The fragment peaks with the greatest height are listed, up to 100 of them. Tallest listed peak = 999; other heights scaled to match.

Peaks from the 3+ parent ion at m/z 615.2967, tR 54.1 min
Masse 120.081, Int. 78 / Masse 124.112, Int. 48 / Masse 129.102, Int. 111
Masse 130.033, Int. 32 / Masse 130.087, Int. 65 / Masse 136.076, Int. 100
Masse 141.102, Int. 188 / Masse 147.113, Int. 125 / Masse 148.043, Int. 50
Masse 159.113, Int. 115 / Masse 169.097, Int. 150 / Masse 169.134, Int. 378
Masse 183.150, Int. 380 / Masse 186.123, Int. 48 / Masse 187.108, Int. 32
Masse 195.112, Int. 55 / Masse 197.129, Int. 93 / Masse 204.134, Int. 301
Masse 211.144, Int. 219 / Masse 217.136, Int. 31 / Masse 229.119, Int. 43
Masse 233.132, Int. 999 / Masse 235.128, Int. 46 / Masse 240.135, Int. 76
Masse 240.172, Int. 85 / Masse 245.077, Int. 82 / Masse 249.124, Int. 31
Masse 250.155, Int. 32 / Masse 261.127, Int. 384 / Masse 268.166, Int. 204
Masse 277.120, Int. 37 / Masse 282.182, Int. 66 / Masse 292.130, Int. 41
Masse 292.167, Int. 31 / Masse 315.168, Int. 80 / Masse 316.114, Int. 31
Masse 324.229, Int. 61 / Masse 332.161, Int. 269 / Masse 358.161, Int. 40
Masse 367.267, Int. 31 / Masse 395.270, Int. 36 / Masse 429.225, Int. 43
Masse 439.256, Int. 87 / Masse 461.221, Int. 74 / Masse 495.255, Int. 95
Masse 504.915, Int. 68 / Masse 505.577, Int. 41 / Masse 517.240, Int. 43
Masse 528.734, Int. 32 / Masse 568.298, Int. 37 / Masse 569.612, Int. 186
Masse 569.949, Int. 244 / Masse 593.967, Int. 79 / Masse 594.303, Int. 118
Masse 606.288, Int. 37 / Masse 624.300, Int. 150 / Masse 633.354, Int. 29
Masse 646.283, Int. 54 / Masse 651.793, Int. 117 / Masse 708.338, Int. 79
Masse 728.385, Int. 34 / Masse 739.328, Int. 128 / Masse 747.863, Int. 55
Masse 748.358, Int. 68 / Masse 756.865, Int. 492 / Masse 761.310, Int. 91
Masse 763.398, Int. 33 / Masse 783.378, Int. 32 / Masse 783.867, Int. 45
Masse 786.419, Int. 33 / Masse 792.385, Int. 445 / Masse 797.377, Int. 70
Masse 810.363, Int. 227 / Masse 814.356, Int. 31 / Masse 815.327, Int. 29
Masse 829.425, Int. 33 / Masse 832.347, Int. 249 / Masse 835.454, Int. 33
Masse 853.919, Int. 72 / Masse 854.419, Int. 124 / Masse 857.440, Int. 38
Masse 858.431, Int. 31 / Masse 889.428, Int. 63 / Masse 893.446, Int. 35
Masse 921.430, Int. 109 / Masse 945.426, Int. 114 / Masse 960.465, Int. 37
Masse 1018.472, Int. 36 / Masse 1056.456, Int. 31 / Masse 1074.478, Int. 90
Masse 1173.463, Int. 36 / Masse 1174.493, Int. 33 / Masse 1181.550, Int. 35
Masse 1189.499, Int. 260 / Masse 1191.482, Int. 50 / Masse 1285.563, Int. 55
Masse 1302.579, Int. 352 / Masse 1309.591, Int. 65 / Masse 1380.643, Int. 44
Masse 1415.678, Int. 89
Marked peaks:
y1 +K: 147.11
y2 +G: 204.13
y4 +YQ: 495.26
y5 +E: 624.30
y6 +D: 739.33
y7 +A: 810.36
y9 +E(na)I: 1074.48
y10 +D: 1189.50
y11 +L: 1302.58
y11++: 651.79
y12 +I: 1415.68
y12++: 708.34
y13++ +P: 756.87
y13+++: 504.92
y14++ +A: 792.39
b2 +M(ox)I: 261.13
b3 +A: 332.16
b8: 921.43
y1-H2O: 129.10
y1-NH3: 130.09
y2-H2O: 186.12
y2-NH3: 187.11
y3-NH3: 315.17
y5-H2O: 606.29
y9-H2O: 1056.46
y9-H2O++: 528.73
y11-NH3: 1285.56
y13-H2O++: 747.86
y13-NH3++: 748.36
y14-H2O++: 783.38
y14-NH3++: 783.87
b2-CH4SO: 197.13
b3-CH4SO: 268.17
b8-CH4SO: 857.44
a2: 233.13
a8: 893.45
precursor-CH4SO+++: 593.97
int(AP-CO): 141.10
int(AP): 169.10
int(PI-CO): 183.15
int(PI): 211.14
int(LD): 229.12
int(DE): 245.08
int(IAP): 282.18
int(YQ): 292.13
int(ADE): 316.11
int(PIL): 324.23
int(PILD): 439.26
imm. Y: 136.08
precursor-CH4SO+++ isotope: 594.30
Top hit: M(ox)IAPILDEIADEYQGK + a sodium ion in place of a proton (+21.982 Da) (site open) [strong]
Taxon: Escherichia coli

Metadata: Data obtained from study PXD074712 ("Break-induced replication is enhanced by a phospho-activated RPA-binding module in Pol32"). Species in the dataset: Escherichia coli and Saccharomyces cerevisiae. Recorded for this sample: material: recombinant Trx-Pol32 RBM (aa 248-264) fusion protein expressed in E. coli; treatment: in vitro kinase reaction with TAP-tagged Cka2. Digest: trypsin. Acquired on Orbitrap Exploris 480 with HCD.